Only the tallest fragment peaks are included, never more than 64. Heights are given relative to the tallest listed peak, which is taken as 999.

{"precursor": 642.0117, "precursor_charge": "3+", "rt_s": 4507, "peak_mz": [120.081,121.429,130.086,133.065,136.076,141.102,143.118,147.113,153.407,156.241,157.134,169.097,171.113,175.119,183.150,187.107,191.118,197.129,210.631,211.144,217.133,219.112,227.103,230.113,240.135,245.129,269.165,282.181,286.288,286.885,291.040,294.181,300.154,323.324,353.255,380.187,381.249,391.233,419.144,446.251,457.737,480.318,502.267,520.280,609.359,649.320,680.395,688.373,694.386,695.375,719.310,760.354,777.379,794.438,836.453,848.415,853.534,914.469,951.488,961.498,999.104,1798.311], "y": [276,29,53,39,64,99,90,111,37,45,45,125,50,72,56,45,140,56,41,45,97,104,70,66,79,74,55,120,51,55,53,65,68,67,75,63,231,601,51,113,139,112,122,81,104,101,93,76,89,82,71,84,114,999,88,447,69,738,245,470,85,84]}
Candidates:
#1 VPALVEANPALAQEEPFK with an M+1 precursor [90%]
Formula: C88H139N21O27
Calculated mass: 1922.0149 Da
Cleavages seen: 14 of 17
Measured neutral mass: 1923.013 Da (M+1 peak)
Explained peaks:
m/z 120.081: F immonium
m/z 130.086: y1-NH3
m/z 141.102: PA-CO internal
m/z 147.113: y1
m/z 169.097: PA internal
m/z 197.129: b2
m/z 217.133: PF-CO internal
m/z 227.103: EP internal
m/z 245.129: PF internal
m/z 282.181: PAL internal
m/z 294.181: y2
m/z 300.154: VEA internal
m/z 353.255: a4
m/z 380.187: y6-H2O^2+
m/z 381.249: b4
m/z 391.233: y3
m/z 480.318: b5
m/z 502.267: y4-H2O
m/z 520.280: y4
m/z 609.359: b6
m/z 649.320: y5
m/z 680.395: b7
m/z 760.354: y6-NH3
m/z 777.379: y6
m/z 794.438: b8
m/z 848.415: y7
m/z 961.498: y8

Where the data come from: Sample organism: Candidatus Thiodictyon syntrophicum str. Cad16. Conditions of this sample: strain: Cad16T; genome: GCA_002813775.1; material: cells from in situ dialysis bag culture; medium: autotrophic Pfennig's medium II; setting: Lake Cadagno chemocline, in situ. The protease here was trypsin. Acquisition details: instrument Q Exactive, fragmentation HCD.